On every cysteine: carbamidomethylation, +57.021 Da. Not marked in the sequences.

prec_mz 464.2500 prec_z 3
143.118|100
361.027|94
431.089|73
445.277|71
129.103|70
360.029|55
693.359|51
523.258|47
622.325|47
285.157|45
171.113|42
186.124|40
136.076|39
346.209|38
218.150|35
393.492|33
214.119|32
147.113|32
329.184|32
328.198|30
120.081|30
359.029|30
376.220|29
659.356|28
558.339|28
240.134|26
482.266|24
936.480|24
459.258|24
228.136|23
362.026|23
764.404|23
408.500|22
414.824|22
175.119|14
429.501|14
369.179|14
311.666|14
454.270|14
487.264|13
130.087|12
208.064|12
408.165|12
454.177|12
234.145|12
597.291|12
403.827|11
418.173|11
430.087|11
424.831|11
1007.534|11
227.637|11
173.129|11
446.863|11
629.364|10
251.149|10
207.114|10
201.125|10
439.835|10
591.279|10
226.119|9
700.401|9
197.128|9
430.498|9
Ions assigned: 147.113 [y1 +K]; 234.145 [y2 +S]; 376.220 [y4 +AA]; 523.258 [y5 +M(ox)]; 622.325 [y6 +V]; 311.666 [y6 2+]; 693.359 [y7 +A]; 764.404 [y8 +A]; 936.480 [y10 +AT]; 1007.534 [y11 +A]; 171.113 [b2 +GL]; 285.157 [b3 +N]; 129.103 [y1-H2O]; 130.087 [y1-NH3]; 459.258 [y5-CH4SO]; 629.364 [y7-CH4SO]; 700.401 [y8-CH4SO]; 143.118 [a2]
First choice: GLNVAATAAVM(ox)AASK
P(correct): 99%
Mods: oxidation on M11
Molecular formula: C58H103N17O20S
Theoretical neutral mass: 1389.7286 Da
Precursor error: -0.3 ppm
Share of listed intensity explained: 35%
Cleavages seen: 11 of 14
Protein: Receptor expression-enhancing protein 1 (REEP1, Q9H902)
Residues: 125-139
Species: Homo sapiens

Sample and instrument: The specimen is from Homo sapiens. The protease used was trypsin. Fragmentation method: HCD.